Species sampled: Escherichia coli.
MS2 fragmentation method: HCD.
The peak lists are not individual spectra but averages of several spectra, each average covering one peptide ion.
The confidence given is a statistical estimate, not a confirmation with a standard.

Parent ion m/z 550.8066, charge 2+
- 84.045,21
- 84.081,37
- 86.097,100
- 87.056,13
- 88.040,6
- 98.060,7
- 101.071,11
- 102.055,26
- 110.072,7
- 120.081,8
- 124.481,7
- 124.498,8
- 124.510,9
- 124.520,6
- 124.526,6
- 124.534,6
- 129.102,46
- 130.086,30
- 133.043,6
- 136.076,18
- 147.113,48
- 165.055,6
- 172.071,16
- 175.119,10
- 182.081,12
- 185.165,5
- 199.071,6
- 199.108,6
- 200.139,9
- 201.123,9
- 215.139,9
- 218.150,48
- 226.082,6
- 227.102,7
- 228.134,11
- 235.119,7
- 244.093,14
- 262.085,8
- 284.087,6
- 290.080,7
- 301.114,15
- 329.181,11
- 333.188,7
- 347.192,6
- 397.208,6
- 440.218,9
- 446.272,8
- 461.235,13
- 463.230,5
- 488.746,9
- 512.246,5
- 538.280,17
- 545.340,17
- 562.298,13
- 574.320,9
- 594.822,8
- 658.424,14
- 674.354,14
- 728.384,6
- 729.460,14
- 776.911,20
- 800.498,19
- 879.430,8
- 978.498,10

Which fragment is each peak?
ion	m/z
y1 +R	175.119
y3 +GT	333.188
y4 +I	446.272
y5 +V	545.340
y6 +I	658.424
y7 +A	729.460
y8 +A	800.498
b2 +NG	172.071
b3 +E	301.114
b3-NH3	284.087
a1	87.056
imm. E-H2O	84.045
imm. L/I	86.097
imm. E	102.055

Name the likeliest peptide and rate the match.
#1 NGEAAIVIGTR [99%]

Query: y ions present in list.
y1, y3, y4, y5, y6, y7 and y8.

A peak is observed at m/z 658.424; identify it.
m/z 658.424 corresponds to y6, i.e. the last 6 residues (IVIGTR), charge 1+.

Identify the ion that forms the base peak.
The ion at m/z 86.097 is imm. L/I, corresponding to the immonium ion of leucine or isoleucine.